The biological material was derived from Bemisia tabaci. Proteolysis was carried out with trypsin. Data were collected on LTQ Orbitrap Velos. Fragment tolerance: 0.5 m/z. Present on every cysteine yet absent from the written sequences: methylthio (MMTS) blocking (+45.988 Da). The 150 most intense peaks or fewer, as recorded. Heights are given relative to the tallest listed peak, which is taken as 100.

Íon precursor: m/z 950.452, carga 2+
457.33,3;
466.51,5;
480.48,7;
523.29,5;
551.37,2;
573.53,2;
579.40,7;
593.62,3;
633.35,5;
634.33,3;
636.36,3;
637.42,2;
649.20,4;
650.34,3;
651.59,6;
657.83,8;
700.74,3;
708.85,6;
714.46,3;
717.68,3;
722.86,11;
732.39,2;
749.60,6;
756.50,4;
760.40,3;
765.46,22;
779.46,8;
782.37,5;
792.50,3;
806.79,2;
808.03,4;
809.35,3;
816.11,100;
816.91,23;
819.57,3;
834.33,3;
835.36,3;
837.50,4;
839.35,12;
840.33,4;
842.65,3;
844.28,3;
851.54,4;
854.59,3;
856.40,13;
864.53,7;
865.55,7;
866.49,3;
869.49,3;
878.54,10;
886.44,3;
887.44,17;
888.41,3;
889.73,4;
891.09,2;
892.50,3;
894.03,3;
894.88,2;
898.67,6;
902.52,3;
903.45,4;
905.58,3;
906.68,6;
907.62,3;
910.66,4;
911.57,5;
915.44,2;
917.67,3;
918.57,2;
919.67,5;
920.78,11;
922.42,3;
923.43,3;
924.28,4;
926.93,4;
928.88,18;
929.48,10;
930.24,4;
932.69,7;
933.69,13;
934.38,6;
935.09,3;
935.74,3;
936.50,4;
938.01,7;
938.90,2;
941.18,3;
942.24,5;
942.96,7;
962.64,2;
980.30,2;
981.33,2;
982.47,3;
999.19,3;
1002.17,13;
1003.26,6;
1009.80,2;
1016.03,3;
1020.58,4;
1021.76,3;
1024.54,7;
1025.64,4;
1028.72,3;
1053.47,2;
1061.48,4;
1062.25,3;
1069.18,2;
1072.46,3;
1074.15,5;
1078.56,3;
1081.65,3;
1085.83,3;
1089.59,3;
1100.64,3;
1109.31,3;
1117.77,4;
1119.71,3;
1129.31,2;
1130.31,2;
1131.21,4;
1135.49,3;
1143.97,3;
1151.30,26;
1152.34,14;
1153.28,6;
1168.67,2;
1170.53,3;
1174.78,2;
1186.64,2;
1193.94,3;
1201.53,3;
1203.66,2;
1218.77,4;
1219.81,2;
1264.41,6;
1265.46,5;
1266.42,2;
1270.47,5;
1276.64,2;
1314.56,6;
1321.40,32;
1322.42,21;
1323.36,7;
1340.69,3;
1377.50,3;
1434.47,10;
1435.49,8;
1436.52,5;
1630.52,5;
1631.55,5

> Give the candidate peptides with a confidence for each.
IGVPVLGICYGMQMMNK - 0.99

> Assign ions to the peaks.
579.40  b6
636.36  b7
782.37  y6
816.11  y14++
839.35  y7
840.33  y7 13C
1002.17  y8
1003.26  y8 13C
1061.48  b10
1151.30  y9
1152.34  y9 13C
1264.41  y10
1265.46  y10 13C
1321.40  y11
1322.42  y11 13C
1377.50  b13
1434.47  y12
1435.49  y12 13C